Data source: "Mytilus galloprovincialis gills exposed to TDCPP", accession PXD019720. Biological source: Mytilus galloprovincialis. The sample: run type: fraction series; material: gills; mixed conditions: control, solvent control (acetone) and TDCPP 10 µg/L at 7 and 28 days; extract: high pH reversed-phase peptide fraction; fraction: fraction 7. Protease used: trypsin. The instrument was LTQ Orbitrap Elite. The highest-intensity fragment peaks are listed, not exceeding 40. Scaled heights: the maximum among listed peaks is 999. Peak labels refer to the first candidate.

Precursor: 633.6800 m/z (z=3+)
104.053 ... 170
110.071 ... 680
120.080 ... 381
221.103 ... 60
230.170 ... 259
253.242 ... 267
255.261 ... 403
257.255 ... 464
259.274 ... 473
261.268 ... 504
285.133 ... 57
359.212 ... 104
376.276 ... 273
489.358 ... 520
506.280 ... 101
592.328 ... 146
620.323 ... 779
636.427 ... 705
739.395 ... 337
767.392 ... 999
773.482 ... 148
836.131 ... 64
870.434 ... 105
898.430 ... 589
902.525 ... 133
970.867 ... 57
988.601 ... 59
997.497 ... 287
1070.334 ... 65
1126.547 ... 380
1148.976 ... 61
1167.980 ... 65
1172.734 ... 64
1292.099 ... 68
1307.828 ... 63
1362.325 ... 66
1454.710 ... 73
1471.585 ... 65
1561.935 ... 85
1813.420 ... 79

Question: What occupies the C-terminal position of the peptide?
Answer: It is lysine (K).

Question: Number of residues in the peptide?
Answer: Peptide length = 11 residues.

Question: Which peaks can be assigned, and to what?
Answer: 376.28 is y_1 +K(+229.16), 489.36 is y_2 +L, 636.43 is y_3 +F, 773.48 is y_4 +H, 902.53 is y_5 +E, 359.21 is b_1 +(+229.16)-E, 506.28 is b_2 +F, 620.32 is b_3 +N, 767.39 is b_4 +F, 898.43 is b_5 +M, 997.50 is b_6 +V, 1126.55 is b_7 +E, 592.33 is a_3, 739.40 is a_4, 870.43 is a_5, 285.13 is internal-HF, 104.05 is imm. M, 110.07 is imm. H, 120.08 is imm. F, 230.17 is tag ion

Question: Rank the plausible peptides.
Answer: (+229.16)-EFNFMVEHFLK(+229.16), secure, 99%

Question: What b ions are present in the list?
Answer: b1, b2, b3, b4, b5, b6 and b7.